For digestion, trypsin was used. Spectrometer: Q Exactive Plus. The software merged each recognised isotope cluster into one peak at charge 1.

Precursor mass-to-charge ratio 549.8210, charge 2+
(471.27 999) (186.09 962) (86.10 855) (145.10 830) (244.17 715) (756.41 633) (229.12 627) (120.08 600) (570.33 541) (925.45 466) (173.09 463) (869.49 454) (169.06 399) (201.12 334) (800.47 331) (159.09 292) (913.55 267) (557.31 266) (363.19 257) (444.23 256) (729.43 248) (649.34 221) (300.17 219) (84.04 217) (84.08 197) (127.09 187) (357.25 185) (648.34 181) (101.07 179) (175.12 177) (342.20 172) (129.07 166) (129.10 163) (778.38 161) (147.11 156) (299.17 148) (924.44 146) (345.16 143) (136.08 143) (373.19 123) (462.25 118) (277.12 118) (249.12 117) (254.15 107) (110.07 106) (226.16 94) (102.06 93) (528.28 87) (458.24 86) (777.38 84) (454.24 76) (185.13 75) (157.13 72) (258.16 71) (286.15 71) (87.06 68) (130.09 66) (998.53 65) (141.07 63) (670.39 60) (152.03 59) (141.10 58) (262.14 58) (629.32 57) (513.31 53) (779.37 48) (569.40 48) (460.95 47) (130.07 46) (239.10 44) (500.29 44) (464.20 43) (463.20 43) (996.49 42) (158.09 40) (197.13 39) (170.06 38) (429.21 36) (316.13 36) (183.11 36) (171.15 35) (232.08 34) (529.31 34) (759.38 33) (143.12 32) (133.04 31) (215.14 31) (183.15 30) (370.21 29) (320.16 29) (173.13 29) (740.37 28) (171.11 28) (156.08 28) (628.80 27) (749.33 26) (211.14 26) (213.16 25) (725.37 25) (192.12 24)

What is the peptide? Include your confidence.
{"GQLAC[Carbamidomethyl]LVIPK": "99%"}

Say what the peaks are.
147.11 y1, 244.17 y2, 357.25 y3, 569.40 y5, 729.43 y6, 800.47 y7, 913.55 y8, 186.09 b2, 299.17 b3, 370.21 b4, 129.10 y1-H2O, 130.09 y1-NH3, 226.16 y2-H2O, 169.06 b2-NH3, 158.09 a2, 345.16 internal LAC[Carbamidomethyl], 373.19 internal C[Carbamidomethyl]LV, 444.23 internal AC[Carbamidomethyl]LV, 458.24 internal LAC[Carbamidomethyl]L, 84.04 imm. Q-NH3, 84.08 imm. K-NH3, 86.10 imm. L/I, 101.07 imm. Q, 133.04 imm. C(cam)

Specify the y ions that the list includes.
y1, y2, y3, y5, y6, y7 and y8.

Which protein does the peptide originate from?
Xylulose 5-phosphate 3-epimerase (xpkA, A0A0C6EZM6), residues 606 to 615; it is shared, with other genes numbering 8.

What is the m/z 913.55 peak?
The peak at m/z 913.55 is assigned to y8, which represents the last 8 residues (LACLVIPK), charge 1+.